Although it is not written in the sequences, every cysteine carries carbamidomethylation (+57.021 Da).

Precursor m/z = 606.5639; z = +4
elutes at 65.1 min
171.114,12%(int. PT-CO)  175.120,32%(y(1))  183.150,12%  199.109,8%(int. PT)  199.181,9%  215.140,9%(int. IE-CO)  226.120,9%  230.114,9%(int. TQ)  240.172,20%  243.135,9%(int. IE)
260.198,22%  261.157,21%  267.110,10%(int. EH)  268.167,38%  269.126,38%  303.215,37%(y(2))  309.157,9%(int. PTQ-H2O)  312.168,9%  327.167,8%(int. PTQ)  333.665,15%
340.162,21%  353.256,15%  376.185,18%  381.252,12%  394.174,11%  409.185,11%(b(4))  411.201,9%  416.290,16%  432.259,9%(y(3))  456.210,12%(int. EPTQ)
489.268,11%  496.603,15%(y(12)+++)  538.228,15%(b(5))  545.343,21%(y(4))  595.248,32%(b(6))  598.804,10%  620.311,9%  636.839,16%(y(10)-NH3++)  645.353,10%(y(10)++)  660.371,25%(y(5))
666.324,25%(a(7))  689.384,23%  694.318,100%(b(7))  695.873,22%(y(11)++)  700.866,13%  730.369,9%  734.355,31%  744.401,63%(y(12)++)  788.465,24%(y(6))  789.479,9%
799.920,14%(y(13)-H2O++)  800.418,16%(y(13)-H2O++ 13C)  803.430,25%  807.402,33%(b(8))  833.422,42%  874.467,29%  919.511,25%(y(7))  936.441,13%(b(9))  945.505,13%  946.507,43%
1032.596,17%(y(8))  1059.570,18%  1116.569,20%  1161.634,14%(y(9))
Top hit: AAEHEGVIEPTQELMKDIEKR
Confidence: 0.99
Molecular formula: C103H171N29O36S
Monoisotopic mass: 2422.2162 Da
Bond coverage: 17 of 20
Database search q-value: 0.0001
Observed mass: 2422.226 Da
Residues whose order the peaks leave open: A1-H4

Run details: Organisms in this study: Candidatus Kuenenia stuttgartensis and Candidatus Brocadia sapporoensis. Recorded for this sample: material: enrichment culture biomass. Digestion of the proteins employed trypsin. Run on Q Exactive, fragmented with HCD.